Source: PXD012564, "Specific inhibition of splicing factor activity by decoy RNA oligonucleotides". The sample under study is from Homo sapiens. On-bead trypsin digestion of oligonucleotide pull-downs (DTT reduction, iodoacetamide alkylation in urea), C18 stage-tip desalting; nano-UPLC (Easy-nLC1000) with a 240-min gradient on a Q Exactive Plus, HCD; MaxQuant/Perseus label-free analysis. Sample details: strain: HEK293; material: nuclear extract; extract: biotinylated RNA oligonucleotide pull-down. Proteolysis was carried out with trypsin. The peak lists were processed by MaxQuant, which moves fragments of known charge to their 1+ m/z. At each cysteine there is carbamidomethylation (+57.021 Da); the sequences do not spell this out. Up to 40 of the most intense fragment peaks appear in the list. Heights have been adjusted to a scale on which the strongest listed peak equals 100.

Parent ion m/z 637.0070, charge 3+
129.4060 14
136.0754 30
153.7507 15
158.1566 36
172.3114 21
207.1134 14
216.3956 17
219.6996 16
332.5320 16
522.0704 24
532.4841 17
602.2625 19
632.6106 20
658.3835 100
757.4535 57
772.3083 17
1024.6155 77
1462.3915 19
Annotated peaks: 658.3835 (y6), 757.4535 (y7 +V), 1024.6155 (y10 +PGI), 772.3083 (b7), 207.1134 (a2), 136.0754 (imm(Y))
Interpretation: AYDGTTYLPGIVGLNNIK
Conf.: 0.60
Observed mass: 1907.999 Da